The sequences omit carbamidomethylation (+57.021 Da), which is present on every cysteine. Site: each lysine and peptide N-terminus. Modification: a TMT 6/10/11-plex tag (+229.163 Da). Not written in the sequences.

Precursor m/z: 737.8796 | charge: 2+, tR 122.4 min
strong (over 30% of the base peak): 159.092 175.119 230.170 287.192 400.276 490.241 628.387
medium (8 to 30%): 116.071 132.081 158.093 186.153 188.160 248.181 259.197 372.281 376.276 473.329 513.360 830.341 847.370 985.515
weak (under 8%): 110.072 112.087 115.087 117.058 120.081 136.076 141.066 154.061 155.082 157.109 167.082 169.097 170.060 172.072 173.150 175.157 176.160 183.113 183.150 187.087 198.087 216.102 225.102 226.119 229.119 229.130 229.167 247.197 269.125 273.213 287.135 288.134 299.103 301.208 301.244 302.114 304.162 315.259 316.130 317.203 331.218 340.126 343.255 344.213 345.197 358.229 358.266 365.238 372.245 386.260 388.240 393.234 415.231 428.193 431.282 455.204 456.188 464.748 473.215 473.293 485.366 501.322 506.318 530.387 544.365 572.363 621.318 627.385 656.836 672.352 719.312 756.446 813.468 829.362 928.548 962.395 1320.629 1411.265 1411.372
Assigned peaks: 175.12 (y1 +R); 304.16 (y2 +E); 490.24 (y3 +W); 719.31 (y6 +GGD); 847.37 (y7 +Q); 962.40 (y8 +D); 287.19 (b1 +G); 400.28 (b2 +L); 513.36 (b3 +L); 628.39 (b4 +D); 756.45 (b5 +Q); 813.47 (b6 +G); 985.52 (b8 +GD); 157.11 (y1-H2O); 158.09 (y1-NH3); 287.14 (y2-NH3); 473.22 (y3-NH3); 829.36 (y7-H2O); 830.34 (y7-NH3); 259.20 (a1); 372.28 (a2); 485.37 (a3); 229.12 (int LD); 288.13 (int WE-CO); 302.11 (int DW); 316.13 (int WE); 112.09 (R-NH3 immonium); 159.09 (W immonium); 230.17 (tag ion)
Possible sequences:
1. GLLDQGGDWER - 99%
PTMs: only the fixed ones
Calculated monoisotopic mass: 1473.7415 Da
Mass error: +2.1 ppm
Cleavages seen: 9 of 10
Precursor neutral mass: 1473.745 Da

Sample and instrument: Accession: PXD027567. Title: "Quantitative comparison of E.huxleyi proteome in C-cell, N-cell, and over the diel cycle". Sampled organism(s): Emiliania huxleyi. Proteolytic enzyme: trypsin. MS instrument: Q Exactive HF | fragmentation: HCD.